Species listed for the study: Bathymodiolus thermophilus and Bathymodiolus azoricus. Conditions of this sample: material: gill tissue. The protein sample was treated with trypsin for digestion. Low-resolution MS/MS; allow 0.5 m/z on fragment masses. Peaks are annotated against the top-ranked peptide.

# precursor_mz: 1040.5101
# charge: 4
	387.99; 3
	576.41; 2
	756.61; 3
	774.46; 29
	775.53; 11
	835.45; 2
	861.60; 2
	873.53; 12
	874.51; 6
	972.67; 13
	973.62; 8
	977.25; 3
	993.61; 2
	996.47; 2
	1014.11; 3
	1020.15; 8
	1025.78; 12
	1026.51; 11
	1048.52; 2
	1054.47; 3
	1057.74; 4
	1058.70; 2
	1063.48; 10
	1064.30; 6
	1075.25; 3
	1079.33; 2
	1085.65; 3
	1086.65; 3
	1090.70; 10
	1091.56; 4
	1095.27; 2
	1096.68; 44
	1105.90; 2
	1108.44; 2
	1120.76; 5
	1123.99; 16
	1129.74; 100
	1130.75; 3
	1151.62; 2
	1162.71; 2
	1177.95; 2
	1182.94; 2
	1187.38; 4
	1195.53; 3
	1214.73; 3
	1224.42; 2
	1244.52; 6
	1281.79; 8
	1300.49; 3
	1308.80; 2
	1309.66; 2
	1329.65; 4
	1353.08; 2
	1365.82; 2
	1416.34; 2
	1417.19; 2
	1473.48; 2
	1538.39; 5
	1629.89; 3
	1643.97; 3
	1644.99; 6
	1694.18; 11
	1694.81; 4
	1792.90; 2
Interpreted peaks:
576.41	y6
774.46	y8 +PT
387.99	y8^2
873.53	y9 +V
972.67	y10 +V
1085.65	y11 +I
1214.73	y12 +E
1308.80	b23^2
1365.82	b24^2 +N
1416.34	b25^2 +T
1473.48	b26^2 +N
1025.78	b27^3 +E
1063.48	b28^3 +I
1643.97	b29^2 +V
1096.68	b29^3
775.53	y8 M+1
874.51	y9 M+1
973.62	y10 M+1
Proposed peptide: ASDM[+15.9949]ENTLGEKDNAEWKPLLIDENTNEIVVPTGTVGSR, probability 90%
Mods: oxidation on M4 | Theoretical neutral mass: 4158.0063 Da | Precursor error: +1.2 ppm | Intensity explained: 37% | Backbone bonds with an ion: 9 of 37 | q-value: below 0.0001 | Observed mass: 4158.011 Da